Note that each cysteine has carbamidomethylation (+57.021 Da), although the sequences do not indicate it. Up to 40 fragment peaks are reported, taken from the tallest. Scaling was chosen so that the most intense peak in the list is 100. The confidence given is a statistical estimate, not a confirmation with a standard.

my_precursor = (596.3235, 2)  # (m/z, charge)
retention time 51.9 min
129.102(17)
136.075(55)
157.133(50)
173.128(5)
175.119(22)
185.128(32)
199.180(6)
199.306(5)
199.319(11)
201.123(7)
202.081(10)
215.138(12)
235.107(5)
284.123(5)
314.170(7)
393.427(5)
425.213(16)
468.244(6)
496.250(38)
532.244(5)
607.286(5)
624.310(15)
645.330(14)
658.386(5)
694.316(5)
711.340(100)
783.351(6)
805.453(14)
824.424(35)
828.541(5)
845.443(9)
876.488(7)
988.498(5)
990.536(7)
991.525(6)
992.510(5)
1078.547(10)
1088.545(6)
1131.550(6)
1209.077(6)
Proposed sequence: LSFDLVQQNK
Chance of being right: 60%
Annotated peaks: 991.53 [y8], 1078.55 [y9], 201.12 [b2], 129.10 [y1-18], 173.13 [a2]
Probable second peptide in the scan: AIEIDNSGYISQASYR, charge 3, m/z 596.29; its peaks: 175.12 [y1], 185.13 [b2], 314.17 [b3], 425.21 [y3], 496.25 [y4], 624.31 [y5], 711.34 [y6], 824.42 [y7], 1131.55 [y10]

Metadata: Species: Schistosoma mansoni. Sample details: material: esophageal fragment of adult worm; time: adult, 45 days after mouse infection. Digestion: trypsin. Instrument = Q Exactive HF.